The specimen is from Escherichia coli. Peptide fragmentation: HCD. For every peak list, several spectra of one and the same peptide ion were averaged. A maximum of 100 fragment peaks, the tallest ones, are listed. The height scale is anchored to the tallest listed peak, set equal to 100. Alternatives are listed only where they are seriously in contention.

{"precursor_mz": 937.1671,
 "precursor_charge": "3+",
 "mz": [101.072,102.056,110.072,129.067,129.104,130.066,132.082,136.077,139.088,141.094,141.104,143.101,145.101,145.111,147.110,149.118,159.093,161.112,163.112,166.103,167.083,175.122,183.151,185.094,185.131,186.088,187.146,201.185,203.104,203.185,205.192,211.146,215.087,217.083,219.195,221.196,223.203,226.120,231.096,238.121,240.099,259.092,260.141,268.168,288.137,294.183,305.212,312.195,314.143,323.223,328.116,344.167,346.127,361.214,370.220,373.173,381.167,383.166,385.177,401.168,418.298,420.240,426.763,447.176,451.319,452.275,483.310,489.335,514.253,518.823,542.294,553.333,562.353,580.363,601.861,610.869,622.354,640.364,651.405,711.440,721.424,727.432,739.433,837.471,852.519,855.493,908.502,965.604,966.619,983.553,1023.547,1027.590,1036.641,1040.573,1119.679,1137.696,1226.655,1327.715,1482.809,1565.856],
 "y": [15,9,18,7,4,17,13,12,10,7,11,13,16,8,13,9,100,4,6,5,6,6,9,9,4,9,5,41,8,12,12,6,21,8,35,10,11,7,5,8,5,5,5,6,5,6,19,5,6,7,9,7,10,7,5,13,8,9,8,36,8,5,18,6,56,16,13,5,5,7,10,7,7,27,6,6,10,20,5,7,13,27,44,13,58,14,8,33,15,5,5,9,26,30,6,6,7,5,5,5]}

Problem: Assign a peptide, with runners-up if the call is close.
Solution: (+304.21)-FTSVILATTEDTWGQQFEK(+304.21) - 99%

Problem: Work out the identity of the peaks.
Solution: 101.072 is immonium Q, 102.056 is immonium E, 159.093 is immonium W, 185.094 is internal TT-18, 185.131 is internal LA, 186.088 is internal GQ, 203.104 is internal TT, 217.083 is internal DT, 231.096 is internal TE, 260.141 is internal TW-28, 288.137 is internal TW, 305.212 is tag ion, 314.143 is internal GQQ, 328.116 is internal TED-18, 346.127 is internal TED, 447.176 is internal TTED, 451.319 is y1, 553.333 is b2, 562.353 is y2-18, 580.363 is y2, 622.354 is b3-18, 640.364 is b3, 711.440 is a4, 721.424 is b4-18, 727.432 is y3, 739.433 is b4, 837.471 is y4-18, 852.519 is b5, 855.493 is y4, 965.604 is b6, 966.619 is b6 iso1, 983.553 is y5, 1023.547 is y6-17, 1036.641 is b7, 1040.573 is y6, 1119.679 is b8-18, 1137.696 is b8, 1226.655 is y7, 1327.715 is y8, 1482.809 is b11, 1565.856 is b12-18

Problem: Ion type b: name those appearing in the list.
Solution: b2, b3, b4, b5, b6, b7, b8 and b11.